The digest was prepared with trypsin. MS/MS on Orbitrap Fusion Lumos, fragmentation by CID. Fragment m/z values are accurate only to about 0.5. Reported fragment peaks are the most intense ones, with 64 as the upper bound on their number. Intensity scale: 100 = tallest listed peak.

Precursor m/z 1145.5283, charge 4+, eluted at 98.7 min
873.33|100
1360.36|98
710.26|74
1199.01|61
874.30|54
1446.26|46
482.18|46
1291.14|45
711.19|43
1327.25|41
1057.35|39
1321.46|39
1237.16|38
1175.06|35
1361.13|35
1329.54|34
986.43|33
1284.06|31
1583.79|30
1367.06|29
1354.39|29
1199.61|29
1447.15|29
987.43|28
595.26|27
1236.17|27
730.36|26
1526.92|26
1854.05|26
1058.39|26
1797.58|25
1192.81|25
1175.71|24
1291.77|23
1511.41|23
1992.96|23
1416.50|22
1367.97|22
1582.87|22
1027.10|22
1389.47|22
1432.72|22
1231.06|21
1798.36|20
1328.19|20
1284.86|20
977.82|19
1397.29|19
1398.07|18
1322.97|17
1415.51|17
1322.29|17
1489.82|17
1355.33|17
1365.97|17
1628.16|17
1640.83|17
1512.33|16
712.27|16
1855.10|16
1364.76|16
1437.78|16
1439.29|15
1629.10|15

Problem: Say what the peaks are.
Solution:
y3	482.18
y4	595.26
y5	710.26
y6	873.33
y7	986.43
y8	1057.35
y11	1415.51
y19^2+	1199.61
y32^3+	1284.06
y33^3+	1327.25
b7	730.36
b19^2+	1027.10
b22^2+	1199.01
b24^2+	1321.46
b25^2+	1364.76
b26^2+	1446.26
b28^2+	1582.87
b32^2+	1797.58
b33^2+	1854.05
b35^2+	1992.96
y5 13C	711.19
y6 13C	874.30
y8 13C	1058.39

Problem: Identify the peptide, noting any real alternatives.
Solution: VSDTVVEPYNATLSVHQLVENTDESYC(cam)IDNEALYDIC(cam)FR
Confidence: confident

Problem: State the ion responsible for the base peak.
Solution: The peak at m/z 873.33 is assigned to y6, which represents the last 6 residues (YDICFR), charge 1+.

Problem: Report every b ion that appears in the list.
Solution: b7, b19, b22, b24, b25, b26, b28, b32, b33 and b35.

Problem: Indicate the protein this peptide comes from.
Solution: Tubulin beta chain (PIBRA_LOCUS9091, A0A9P0TPY5, Pieris brassicae), residues 175 to 213.